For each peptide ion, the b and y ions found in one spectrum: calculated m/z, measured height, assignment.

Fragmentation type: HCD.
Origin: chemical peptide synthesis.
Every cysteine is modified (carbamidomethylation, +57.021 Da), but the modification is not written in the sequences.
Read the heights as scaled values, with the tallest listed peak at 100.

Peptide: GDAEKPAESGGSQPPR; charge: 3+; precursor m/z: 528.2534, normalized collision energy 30
173.056 (13) [b2+]
175.119 (14) [y1+]
185.116 (11) [y3++]
244.093 (11) [b3+]
272.172 (8) [y2+]
369.224 (100) [y3+]
393.199 (8) [y8++]
497.283 (21) [y4+]
500.223 (5) [b11++]
501.230 (5) [b5+]
541.765 (8) [y11++]
584.315 (15) [y5+]
605.812 (9) [y12++]
641.337 (29) [y6+]
669.320 (10) [b7+]
670.334 (13) [y13++]
698.358 (28) [y7+]
705.852 (29) [y14++]
785.390 (17) [y8+]
798.363 (17) [b8+]
885.395 (7) [b9+]
942.416 (5) [b10+]
1082.522 (13) [y11+]

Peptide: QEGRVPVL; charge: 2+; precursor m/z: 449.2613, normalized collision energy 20
132.102 (100) [y1+]
231.170 (2) [y2+]
258.108 (20) [b2+]
285.653 (2) [b5++]
328.223 (40) [y3+]
334.180 (20) [b6++]
383.714 (73) [b7++]
427.292 (9) [y4+]
471.231 (3) [b4+]
570.299 (19) [b5+]
583.393 (1) [y5+]
640.414 (58) [y6+]
667.352 (2) [b6+]
766.421 (27) [b7+]
769.457 (13) [y7+]

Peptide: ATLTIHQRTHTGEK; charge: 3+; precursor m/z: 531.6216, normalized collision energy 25
147.113 (5) [y1+]
173.092 (18) [b2+]
387.224 (3) [b4+]
478.749 (5) [y8++]
547.279 (19) [y9++]
603.821 (23) [y10++]
654.344 (73) [y11++]
710.886 (100) [y12++]
723.876 (5) [b13++]
761.410 (14) [y13++]

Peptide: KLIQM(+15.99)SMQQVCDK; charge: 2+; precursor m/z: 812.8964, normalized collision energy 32
147.113 (39) [y1+]
242.186 (14) [b2+]
262.140 (35) [y2+]
355.270 (34) [b3+]
422.170 (100) [y3+]
521.239 (39) [y4+]
649.297 (37) [y5+]
692.307 (9) [y11++]
717.396 (6) [b6+]
739.844 (41) [b12++]
748.849 (20) [y12++]
777.356 (21) [y6+]
848.437 (8) [b7+]
908.396 (21) [y7+]
976.495 (14) [b8+]
995.428 (34) [y8+]
1104.554 (20) [b9+]
1142.464 (20) [y9+]
1203.622 (16) [b10+]
1270.522 (17) [y10+]
1383.607 (13) [y11+]
1478.680 (10) [b12+]
1496.691 (11) [y12+]

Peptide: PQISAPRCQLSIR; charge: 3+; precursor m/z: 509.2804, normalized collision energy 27
175.119 (5) [y1+]
226.119 (29) [b2+]
339.203 (7) [b3+]
375.235 (1) [y3+]
515.285 (8) [y8++]
550.803 (6) [y9++]
594.319 (42) [y10++]
594.325 (42) [b6+]
619.819 (1) [b11++]
650.861 (100) [y11++]
714.891 (48) [y12++]